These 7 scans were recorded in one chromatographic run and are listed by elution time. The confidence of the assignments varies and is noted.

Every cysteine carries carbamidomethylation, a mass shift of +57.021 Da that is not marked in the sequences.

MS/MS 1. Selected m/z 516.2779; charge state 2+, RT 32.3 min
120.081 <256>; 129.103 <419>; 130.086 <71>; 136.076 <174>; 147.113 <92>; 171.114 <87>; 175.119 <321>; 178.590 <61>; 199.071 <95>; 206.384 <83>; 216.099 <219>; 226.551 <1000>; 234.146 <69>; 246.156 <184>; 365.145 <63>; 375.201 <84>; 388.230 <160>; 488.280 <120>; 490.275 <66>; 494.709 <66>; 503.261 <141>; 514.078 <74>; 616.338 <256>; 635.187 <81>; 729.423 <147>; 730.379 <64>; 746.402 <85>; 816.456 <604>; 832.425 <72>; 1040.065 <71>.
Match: AGSSPVVTSAR (probable)
Modifications: none
Theoretical neutral mass: 1030.5407 Da
Intensity explained: 28%
Annotation:
120.081 <256> [n/a]; 129.103 <419> [n/a]; 130.086 <71> [n/a]; 136.076 <174> [n/a]; 147.113 <92> [n/a]; 171.114 <87> [n/a]; 175.119 <321> [y1]; 178.590 <61> [n/a]; 199.071 <95> [n/a]; 206.384 <83> [n/a]; 216.099 <219> [b3]; 226.551 <1000> [n/a]; 234.146 <69> [n/a]; 246.156 <184> [y2]; 365.145 <63> [n/a]; 375.201 <84> [n/a]; 388.230 <160> [n/a]; 488.280 <120> [n/a]; 490.275 <66> [n/a]; 494.709 <66> [n/a]; 503.261 <141> [n/a]; 514.078 <74> [n/a]; 616.338 <256> [n/a]; 635.187 <81> [n/a]; 729.423 <147> [y7]; 730.379 <64> [n/a]; 746.402 <85> [n/a]; 816.456 <604> [y8]; 832.425 <72> [n/a]; 1040.065 <71> [n/a].

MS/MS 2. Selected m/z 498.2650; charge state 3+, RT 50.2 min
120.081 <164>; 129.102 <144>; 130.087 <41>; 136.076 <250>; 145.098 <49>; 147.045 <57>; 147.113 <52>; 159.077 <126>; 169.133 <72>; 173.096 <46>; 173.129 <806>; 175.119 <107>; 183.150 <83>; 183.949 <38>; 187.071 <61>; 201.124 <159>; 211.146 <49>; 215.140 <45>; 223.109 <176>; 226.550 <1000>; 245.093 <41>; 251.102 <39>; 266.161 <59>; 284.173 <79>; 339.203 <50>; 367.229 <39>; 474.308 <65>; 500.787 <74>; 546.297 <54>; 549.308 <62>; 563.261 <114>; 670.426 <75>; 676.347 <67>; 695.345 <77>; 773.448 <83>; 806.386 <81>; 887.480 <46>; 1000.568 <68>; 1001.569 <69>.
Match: SYIEPVKIGEAMR (probable)
Modifications: none
Theoretical neutral mass: 1491.7755 Da
Intensity explained: 20%
Annotation:
120.081 <164> [n/a]; 129.102 <144> [n/a]; 130.087 <41> [n/a]; 136.076 <250> [imm. Y]; 145.098 <49> [n/a]; 147.045 <57> [n/a]; 147.113 <52> [n/a]; 159.077 <126> [n/a]; 169.133 <72> [n/a]; 173.096 <46> [n/a]; 173.129 <806> [n/a]; 175.119 <107> [y1]; 183.150 <83> [n/a]; 183.949 <38> [n/a]; 187.071 <61> [n/a]; 201.124 <159> [n/a]; 211.146 <49> [n/a]; 215.140 <45> [n/a]; 223.109 <176> [a2]; 226.550 <1000> [n/a]; 245.093 <41> [n/a]; 251.102 <39> [b2]; 266.161 <59> [n/a]; 284.173 <79> [n/a]; 339.203 <50> [n/a]; 367.229 <39> [n/a]; 474.308 <65> [n/a]; 500.787 <74> [y9^2+]; 546.297 <54> [n/a]; 549.308 <62> [n/a]; 563.261 <114> [y5]; 670.426 <75> [n/a]; 676.347 <67> [y6]; 695.345 <77> [n/a]; 773.448 <83> [n/a]; 806.386 <81> [n/a]; 887.480 <46> [n/a]; 1000.568 <68> [y9]; 1001.569 <69> [y9 isotope].

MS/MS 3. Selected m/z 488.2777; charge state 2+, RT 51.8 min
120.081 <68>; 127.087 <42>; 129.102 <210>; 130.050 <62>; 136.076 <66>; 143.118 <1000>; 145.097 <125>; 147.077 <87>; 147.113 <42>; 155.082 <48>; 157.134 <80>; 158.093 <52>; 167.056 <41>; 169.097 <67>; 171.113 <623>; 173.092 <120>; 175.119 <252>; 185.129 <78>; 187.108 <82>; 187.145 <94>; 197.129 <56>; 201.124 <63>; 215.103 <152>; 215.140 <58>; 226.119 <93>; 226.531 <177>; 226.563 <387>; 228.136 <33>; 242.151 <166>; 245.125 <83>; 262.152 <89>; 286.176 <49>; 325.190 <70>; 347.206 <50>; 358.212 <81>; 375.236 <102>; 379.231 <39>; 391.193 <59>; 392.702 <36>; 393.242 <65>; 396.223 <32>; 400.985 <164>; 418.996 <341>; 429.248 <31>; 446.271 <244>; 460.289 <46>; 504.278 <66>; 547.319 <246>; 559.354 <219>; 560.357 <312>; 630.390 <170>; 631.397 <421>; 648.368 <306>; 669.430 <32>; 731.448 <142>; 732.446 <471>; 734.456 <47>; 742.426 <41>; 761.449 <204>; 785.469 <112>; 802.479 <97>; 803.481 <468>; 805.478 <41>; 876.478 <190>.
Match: VDLTSLATR (secure)
Modifications: none
Theoretical neutral mass: 974.5397 Da
Intensity explained: 16%
Annotation:
120.081 <68> [n/a]; 127.087 <42> [n/a]; 129.102 <210> [n/a]; 130.050 <62> [n/a]; 136.076 <66> [n/a]; 143.118 <1000> [n/a]; 145.097 <125> [n/a]; 147.077 <87> [n/a]; 147.113 <42> [n/a]; 155.082 <48> [n/a]; 157.134 <80> [n/a]; 158.093 <52> [y1-NH3]; 167.056 <41> [n/a]; 169.097 <67> [n/a]; 171.113 <623> [n/a]; 173.092 <120> [n/a]; 175.119 <252> [y1]; 185.129 <78> [n/a]; 187.108 <82> [a2]; 187.145 <94> [n/a]; 197.129 <56> [n/a]; 201.124 <63> [n/a]; 215.103 <152> [b2]; 215.140 <58> [n/a]; 226.119 <93> [n/a]; 226.531 <177> [n/a]; 226.563 <387> [n/a]; 228.136 <33> [n/a]; 242.151 <166> [n/a]; 245.125 <83> [n/a]; 262.152 <89> [n/a]; 286.176 <49> [n/a]; 325.190 <70> [n/a]; 347.206 <50> [y3]; 358.212 <81> [n/a]; 375.236 <102> [n/a]; 379.231 <39> [n/a]; 391.193 <59> [n/a]; 392.702 <36> [n/a]; 393.242 <65> [n/a]; 396.223 <32> [n/a]; 400.985 <164> [n/a]; 418.996 <341> [n/a]; 429.248 <31> [n/a]; 446.271 <244> [n/a]; 460.289 <46> [y4]; 504.278 <66> [n/a]; 547.319 <246> [y5]; 559.354 <219> [n/a]; 560.357 <312> [n/a]; 630.390 <170> [n/a]; 631.397 <421> [n/a]; 648.368 <306> [y6]; 669.430 <32> [n/a]; 731.448 <142> [n/a]; 732.446 <471> [n/a]; 734.456 <47> [n/a]; 742.426 <41> [n/a]; 761.449 <204> [y7]; 785.469 <112> [n/a]; 802.479 <97> [n/a]; 803.481 <468> [n/a]; 805.478 <41> [n/a]; 876.478 <190> [y8].
Probable co-eluting peptide: GLATALALSR [z=2] - 171.113 is b2, 242.151 is b3, 262.152 is y2, 375.236 is y3, 446.271 is y4, 559.354 is y5, 630.390 is y6, 802.479 is y8

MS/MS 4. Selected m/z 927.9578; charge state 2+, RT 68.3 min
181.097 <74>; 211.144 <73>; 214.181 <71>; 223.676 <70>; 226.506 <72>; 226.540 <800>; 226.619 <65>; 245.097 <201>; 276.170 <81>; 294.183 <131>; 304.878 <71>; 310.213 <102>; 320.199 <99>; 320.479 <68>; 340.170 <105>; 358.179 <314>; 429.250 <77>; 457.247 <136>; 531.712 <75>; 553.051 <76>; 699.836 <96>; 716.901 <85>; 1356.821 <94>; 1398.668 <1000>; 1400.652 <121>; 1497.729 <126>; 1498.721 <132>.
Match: M(+15.99)PIVPYSGATSLEGNFR (uncertain)
Annotation:
181.097 <74> [b2-CH4SO]; 211.144 <73> [internal PI]; 214.181 <71> [n/a]; 223.676 <70> [n/a]; 226.506 <72> [n/a]; 226.540 <800> [n/a]; 226.619 <65> [n/a]; 245.097 <201> [b2]; 276.170 <81> [n/a]; 294.183 <131> [b3-CH4SO]; 304.878 <71> [n/a]; 310.213 <102> [internal PIV]; 320.199 <99> [n/a]; 320.479 <68> [n/a]; 340.170 <105> [b3-H2O]; 358.179 <314> [b3]; 429.250 <77> [a4]; 457.247 <136> [b4]; 531.712 <75> [n/a]; 553.051 <76> [n/a]; 699.836 <96> [y13^2+]; 716.901 <85> [n/a]; 1356.821 <94> [n/a]; 1398.668 <1000> [y13]; 1400.652 <121> [n/a]; 1497.729 <126> [y14]; 1498.721 <132> [y14 isotope].

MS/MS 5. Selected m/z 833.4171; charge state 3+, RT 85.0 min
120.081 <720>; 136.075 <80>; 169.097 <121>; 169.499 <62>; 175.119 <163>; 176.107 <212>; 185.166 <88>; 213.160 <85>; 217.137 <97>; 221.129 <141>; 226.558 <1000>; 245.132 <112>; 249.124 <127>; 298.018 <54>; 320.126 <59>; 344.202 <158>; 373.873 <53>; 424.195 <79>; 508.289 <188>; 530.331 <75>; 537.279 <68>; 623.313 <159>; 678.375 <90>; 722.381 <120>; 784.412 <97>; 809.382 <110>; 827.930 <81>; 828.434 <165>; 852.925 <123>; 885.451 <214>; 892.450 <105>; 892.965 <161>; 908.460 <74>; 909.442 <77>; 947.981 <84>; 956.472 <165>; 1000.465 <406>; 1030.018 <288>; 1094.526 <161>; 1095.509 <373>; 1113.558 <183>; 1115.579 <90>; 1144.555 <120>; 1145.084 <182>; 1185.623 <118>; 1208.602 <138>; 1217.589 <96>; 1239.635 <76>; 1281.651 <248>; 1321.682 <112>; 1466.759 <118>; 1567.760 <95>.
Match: FTDGFIIHTGQPAIDYVDYAVR (secure)
Modifications: none
Theoretical neutral mass: 2497.2278 Da
Intensity explained: 38%
Annotation:
120.081 <720> [imm. F]; 136.075 <80> [imm. Y]; 169.097 <121> [n/a]; 169.499 <62> [n/a]; 175.119 <163> [y1]; 176.107 <212> [n/a]; 185.166 <88> [n/a]; 213.160 <85> [n/a]; 217.137 <97> [n/a]; 221.129 <141> [a2]; 226.558 <1000> [n/a]; 245.132 <112> [n/a]; 249.124 <127> [b2]; 298.018 <54> [n/a]; 320.126 <59> [internal DGF]; 344.202 <158> [n/a]; 373.873 <53> [n/a]; 424.195 <79> [internal HTGQ]; 508.289 <188> [y4]; 530.331 <75> [n/a]; 537.279 <68> [n/a]; 623.313 <159> [y5]; 678.375 <90> [n/a]; 722.381 <120> [y6]; 784.412 <97> [n/a]; 809.382 <110> [n/a]; 827.930 <81> [n/a]; 828.434 <165> [n/a]; 852.925 <123> [y15^2+]; 885.451 <214> [y7]; 892.450 <105> [n/a]; 892.965 <161> [n/a]; 908.460 <74> [n/a]; 909.442 <77> [n/a]; 947.981 <84> [n/a]; 956.472 <165> [n/a]; 1000.465 <406> [y8]; 1030.018 <288> [n/a]; 1094.526 <161> [n/a]; 1095.509 <373> [n/a]; 1113.558 <183> [y9]; 1115.579 <90> [n/a]; 1144.555 <120> [n/a]; 1145.084 <182> [n/a]; 1185.623 <118> [n/a]; 1208.602 <138> [n/a]; 1217.589 <96> [b11]; 1239.635 <76> [n/a]; 1281.651 <248> [y11]; 1321.682 <112> [n/a]; 1466.759 <118> [n/a]; 1567.760 <95> [y14].

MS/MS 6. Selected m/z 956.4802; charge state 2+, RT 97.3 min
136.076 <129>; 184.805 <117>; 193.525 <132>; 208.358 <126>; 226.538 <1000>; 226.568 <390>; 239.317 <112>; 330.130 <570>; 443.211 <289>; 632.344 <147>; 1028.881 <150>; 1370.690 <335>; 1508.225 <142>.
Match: DVDLVPLGIALDDQEDGK (uncertain)
Annotation:
136.076 <129> [n/a]; 184.805 <117> [n/a]; 193.525 <132> [n/a]; 208.358 <126> [n/a]; 226.538 <1000> [n/a]; 226.568 <390> [n/a]; 239.317 <112> [n/a]; 330.130 <570> [b3]; 443.211 <289> [b4]; 632.344 <147> [n/a]; 1028.881 <150> [n/a]; 1370.690 <335> [y13]; 1508.225 <142> [n/a].

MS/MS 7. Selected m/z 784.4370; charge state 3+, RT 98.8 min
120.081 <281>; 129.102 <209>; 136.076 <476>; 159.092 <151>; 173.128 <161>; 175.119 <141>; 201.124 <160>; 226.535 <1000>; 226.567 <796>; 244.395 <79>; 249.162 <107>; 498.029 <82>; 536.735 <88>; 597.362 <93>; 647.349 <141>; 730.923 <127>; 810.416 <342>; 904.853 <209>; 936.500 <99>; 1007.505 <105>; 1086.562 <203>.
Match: SIPSLVAGVTVGALYLYSANSIR (probable)
Modifications: none
Theoretical neutral mass: 2350.2896 Da
Intensity explained: 34%
Annotation:
120.081 <281> [n/a]; 129.102 <209> [n/a]; 136.076 <476> [imm. Y]; 159.092 <151> [n/a]; 173.128 <161> [a2]; 175.119 <141> [y1]; 201.124 <160> [b2]; 226.535 <1000> [n/a]; 226.567 <796> [n/a]; 244.395 <79> [n/a]; 249.162 <107> [n/a]; 498.029 <82> [n/a]; 536.735 <88> [n/a]; 597.362 <93> [b6]; 647.349 <141> [y6]; 730.923 <127> [n/a]; 810.416 <342> [y7]; 904.853 <209> [n/a]; 936.500 <99> [n/a]; 1007.505 <105> [n/a]; 1086.562 <203> [y9].

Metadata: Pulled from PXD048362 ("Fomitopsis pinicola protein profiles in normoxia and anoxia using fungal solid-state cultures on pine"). The sample derives from Fomitopsis pinicola. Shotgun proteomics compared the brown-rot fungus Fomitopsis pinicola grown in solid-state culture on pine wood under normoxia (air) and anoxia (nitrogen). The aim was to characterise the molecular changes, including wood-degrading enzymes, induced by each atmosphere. Digested with trypsin. Mass spectrometer used: Orbitrap Exploris 480.